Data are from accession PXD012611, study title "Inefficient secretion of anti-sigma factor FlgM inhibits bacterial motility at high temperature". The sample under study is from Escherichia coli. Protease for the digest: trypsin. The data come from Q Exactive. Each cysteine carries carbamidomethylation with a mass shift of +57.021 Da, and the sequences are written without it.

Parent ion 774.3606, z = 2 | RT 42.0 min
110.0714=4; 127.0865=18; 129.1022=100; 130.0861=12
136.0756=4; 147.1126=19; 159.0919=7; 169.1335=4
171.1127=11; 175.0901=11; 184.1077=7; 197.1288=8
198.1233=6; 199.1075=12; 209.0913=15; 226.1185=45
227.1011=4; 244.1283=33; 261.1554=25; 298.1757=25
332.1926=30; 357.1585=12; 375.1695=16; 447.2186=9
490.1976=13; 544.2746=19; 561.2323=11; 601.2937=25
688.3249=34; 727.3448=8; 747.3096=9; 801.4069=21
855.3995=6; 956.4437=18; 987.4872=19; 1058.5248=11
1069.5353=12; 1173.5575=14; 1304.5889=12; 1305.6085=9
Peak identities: {"129.1022": "y1-H2O", "130.0861": "y1-NH3", "147.1126": "y1", "159.0919": "immonium W", "226.1185": "b2-H2O", "227.1011": "b2-NH3", "244.1283": "b2", "261.1554": "y2", "332.1926": "y3", "357.1585": "b3-H2O", "375.1695": "b3", "447.2186": "y4", "490.1976": "b4", "544.2746": "y5", "561.2323": "b5", "601.2937": "y6", "688.3249": "y7", "747.3096": "b6", "801.4069": "y8", "987.4872": "y9", "1058.5248": "y10", "1173.5575": "y11", "1304.5889": "y12"}
Match: DKMDAWLSGPN(deam)ANK
Assignment confidence: very high, 98%
Modifications: deamidation on N11 | Formula: C66H102N18O23S | Theoretical neutral mass: 1546.7086 Da | Mass error: -1.3 ppm | Explained intensity: 74% | Bonds covered: 12 of 13 | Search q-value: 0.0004 | Protein: D-galactose/methyl-galactoside binding periplasmic protein MglB (mglB, P0AEE5) | Protein positions: 213-226 | Protein's organism: Escherichia coli | Order not shown by the fragments: D1-K2